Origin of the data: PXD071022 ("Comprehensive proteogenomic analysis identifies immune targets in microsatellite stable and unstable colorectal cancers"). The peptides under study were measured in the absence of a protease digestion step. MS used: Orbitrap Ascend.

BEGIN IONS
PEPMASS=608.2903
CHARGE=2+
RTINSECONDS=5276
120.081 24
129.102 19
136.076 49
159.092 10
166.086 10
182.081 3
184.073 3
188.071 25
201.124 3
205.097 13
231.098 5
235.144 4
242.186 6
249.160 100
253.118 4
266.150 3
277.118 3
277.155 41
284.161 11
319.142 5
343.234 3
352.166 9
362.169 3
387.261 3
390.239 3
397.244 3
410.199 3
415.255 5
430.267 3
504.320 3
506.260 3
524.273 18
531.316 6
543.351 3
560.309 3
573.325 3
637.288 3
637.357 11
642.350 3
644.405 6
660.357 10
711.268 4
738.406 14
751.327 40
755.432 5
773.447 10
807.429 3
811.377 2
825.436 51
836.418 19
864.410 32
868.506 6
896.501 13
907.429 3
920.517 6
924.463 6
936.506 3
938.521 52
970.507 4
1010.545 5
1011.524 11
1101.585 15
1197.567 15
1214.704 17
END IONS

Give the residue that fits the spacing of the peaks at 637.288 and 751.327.
Difference 114.039, in line with asparagine (N) (residue mass 114.043).

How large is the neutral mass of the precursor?
The value is 1214.566 Da, the product of (m/z − 1.00728) and 2.

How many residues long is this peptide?
Residue count: 9.

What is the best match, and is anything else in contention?
HSHFQNIFW (0.90)

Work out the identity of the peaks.
120.081: F immonium
159.092: W immonium
205.097: y1
319.142: b5^2+
352.166: y2
637.288: b5
751.327: b6
836.418: a7
864.410: b7
Further peaks fit a co-eluting peptide: IYISTLKTEF (2+), giving y1 166.086, b2 277.155, b3 390.239, y4 524.273, y5 637.357, y6 738.406, y7 825.436, y8 938.521, y9 1101.585